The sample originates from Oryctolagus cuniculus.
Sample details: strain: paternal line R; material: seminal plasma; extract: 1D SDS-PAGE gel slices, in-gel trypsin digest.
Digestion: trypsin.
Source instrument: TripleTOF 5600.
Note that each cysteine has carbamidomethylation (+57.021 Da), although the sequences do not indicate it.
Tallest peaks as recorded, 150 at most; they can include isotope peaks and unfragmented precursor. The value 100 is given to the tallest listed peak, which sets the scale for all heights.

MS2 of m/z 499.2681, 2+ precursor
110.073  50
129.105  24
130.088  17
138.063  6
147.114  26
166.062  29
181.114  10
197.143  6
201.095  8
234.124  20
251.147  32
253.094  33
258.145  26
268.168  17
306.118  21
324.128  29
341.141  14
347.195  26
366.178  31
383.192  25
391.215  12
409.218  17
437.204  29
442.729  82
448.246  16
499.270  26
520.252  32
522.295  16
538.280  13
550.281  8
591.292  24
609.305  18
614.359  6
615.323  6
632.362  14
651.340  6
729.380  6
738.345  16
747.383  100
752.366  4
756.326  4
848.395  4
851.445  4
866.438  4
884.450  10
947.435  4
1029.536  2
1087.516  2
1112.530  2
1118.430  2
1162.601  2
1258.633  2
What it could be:
#1 IHDALTAEK (secure, 99%)
Modified residues: none; Monoisotopic mass: 996.5240 Da; Precursor mass error: -2.4 ppm; Intensity explained: 55%; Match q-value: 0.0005; Residues the ladder does not order: A4-L5, A7-E8
Assigned peaks: 747.383 y7, 442.729 y8++, 110.073 imm H, 253.094 internal HD, 251.147 b2, 366.178 b3, 258.145 y2-H2O, 499.270 p++, 347.195 y3, 147.114 y1, 130.088 y1-NH3, 448.246 y4, 632.362 y6, 884.450 y8, 614.359 y6-H2O, 615.323 y6-NH3, 651.340 b6, 729.380 y7-H2O, 851.445 b8, 866.438 y8-H2O